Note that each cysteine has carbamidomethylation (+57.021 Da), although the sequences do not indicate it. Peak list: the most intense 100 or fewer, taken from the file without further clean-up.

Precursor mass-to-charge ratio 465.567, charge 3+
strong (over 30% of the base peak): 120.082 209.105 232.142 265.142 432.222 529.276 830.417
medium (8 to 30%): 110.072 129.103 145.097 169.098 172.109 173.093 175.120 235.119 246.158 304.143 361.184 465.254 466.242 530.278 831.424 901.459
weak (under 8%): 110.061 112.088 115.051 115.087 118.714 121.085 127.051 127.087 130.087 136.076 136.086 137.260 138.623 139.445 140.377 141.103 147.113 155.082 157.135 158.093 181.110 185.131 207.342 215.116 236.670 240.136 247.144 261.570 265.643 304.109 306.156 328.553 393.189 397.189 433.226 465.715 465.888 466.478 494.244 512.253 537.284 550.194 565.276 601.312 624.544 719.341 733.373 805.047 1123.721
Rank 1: ATSPHAPGFPAEGR
Match confidence: 99%
Next best: nothing close
Chemical formula: C61H91N19O19
Bonds covered: 9 of 13
Protein: tRNA:m(4)X modification enzyme TRM13 homolog (TRMT13, Q9NUP7)
Position in protein: 5-18
Organism: Homo sapiens
Residues whose order the peaks leave open: A1-T2, S3-H5, G8-F9
Explained peaks: 529.276: y5, 432.222: y4, 265.142: y5^2, 232.142: y2, 120.082: imm F, 830.417: y8, 209.105: internal HA, 361.184: y3, 235.119: internal PH, 110.072: imm H, 175.120: y1, 831.424: y8 isotope, 530.278: y5 isotope, 169.098: internal AP, 466.242: a5, 173.093: b2, 901.459: y9, 145.097: a2, 158.093: y1-NH3, 155.082: b2-H2O, 565.276: b6, 141.103: internal AP-CO, 733.373: y7, 433.226: y4 isotope, 306.156: internal PHA, 512.253: y5-NH3, 537.284: a6, 181.110: internal HA-CO, 393.189: internal SPHA, 494.244: b5, 215.116: y2-NH3, 265.643: y5^2 isotope, 112.088: imm R-NH3, 121.085: imm F isotope

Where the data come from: The sample originates from Homo sapiens. Spectra were acquired by HCD fragmentation.